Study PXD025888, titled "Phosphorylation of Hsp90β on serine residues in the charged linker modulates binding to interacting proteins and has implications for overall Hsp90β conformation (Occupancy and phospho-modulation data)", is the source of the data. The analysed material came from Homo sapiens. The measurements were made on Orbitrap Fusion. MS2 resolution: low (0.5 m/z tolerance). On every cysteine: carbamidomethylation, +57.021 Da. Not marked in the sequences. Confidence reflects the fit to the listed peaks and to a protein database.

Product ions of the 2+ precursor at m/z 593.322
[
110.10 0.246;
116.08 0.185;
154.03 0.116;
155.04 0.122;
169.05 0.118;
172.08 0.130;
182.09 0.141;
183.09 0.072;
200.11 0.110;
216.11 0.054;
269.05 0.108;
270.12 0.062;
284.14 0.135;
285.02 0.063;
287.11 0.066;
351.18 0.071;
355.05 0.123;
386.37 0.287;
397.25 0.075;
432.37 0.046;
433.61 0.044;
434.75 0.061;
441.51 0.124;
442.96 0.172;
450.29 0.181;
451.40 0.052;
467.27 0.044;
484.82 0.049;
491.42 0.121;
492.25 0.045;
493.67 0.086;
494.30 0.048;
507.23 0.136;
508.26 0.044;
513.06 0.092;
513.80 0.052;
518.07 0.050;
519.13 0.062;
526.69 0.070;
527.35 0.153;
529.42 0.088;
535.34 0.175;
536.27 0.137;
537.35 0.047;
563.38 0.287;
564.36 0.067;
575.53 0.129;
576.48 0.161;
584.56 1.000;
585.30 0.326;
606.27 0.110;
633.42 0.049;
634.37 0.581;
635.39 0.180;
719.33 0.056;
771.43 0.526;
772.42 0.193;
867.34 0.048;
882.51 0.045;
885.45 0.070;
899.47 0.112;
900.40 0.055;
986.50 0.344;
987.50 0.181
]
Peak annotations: 110.10 is imm H; 116.08 is y1; 169.05 is y2-H2O; 172.08 is a2; 182.09 is b2-H2O; 200.11 is b2; 269.05 is b3-H2O; 284.14 is y3; 287.11 is b3; 386.37 is y7²⁺; 397.25 is b4-H2O; 450.29 is y4; 451.40 is y4 iso1; 493.67 is y9²⁺; 529.42 is y10²⁺; 563.38 is y5; 564.36 is y5 iso1; 584.56 is precursor-H2O²⁺; 585.30 is precursor-NH3²⁺; 606.27 is b6-NH3; 634.37 is y6; 635.39 is y6 iso1; 719.33 is b7-NH3; 771.43 is y7; 772.42 is y7 iso1; 882.51 is y8-NH3; 885.45 is b8-NH3; 899.47 is y8; 900.40 is y8 iso1; 986.50 is y9; 987.50 is y9 iso1
Best candidate: QASQHALR[+10.0083]PAP
Reliability: 99%
Mods: a heavy SILAC label on R8; Explained intensity: 68%; Protein match: Protein unc-13 homolog D (UNC13D, Q70J99); Protein positions: 1080-1090